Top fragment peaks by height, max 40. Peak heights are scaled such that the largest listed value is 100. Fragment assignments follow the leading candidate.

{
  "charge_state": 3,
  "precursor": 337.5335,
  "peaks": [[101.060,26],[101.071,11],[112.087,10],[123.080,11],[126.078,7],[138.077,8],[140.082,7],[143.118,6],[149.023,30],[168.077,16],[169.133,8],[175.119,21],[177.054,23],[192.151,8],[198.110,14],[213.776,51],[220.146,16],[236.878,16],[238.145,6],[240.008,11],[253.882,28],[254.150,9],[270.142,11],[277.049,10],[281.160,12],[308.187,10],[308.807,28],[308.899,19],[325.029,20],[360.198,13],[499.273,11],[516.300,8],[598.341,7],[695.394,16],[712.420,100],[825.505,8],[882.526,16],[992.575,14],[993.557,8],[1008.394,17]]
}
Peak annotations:
* 175.119 = y1 +R
* 360.198 = y3 +GQ
* 516.300 = y4 +R
* 308.187 = y5 2+ +V
* 712.420 = y6 +P
* 238.145 = y6 3+
* 825.505 = y7 +L
* 882.526 = y8 +G
* 499.273 = y4-NH3
* 598.341 = y5-NH3
* 695.394 = y6-NH3
* 168.077 = b2-H2O
* 281.160 = b3-H2O
* 101.071 = a1
* 112.087 = imm. R-NH3
Likeliest peptide: QGLPVRGQR [near certain]
Mods: none
Formula: C42H75N17O12
Theoretical neutral mass: 1009.5781 Da
Precursor error: +0.6 ppm
Intensity explained: 40%
Organism: Synechocystis sp.
Neutral mass: 1009.579 Da
Residues the ladder does not order: G7-Q8

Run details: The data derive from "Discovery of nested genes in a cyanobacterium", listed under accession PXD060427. The sample was taken from Synechocystis sp. PCC 6803. Peptides were generated by digestion with trypsin. The mass spectrometer was Q Exactive HF. Multiply charged fragments may be listed at their singly charged m/z, since the data were charge-deconvoluted.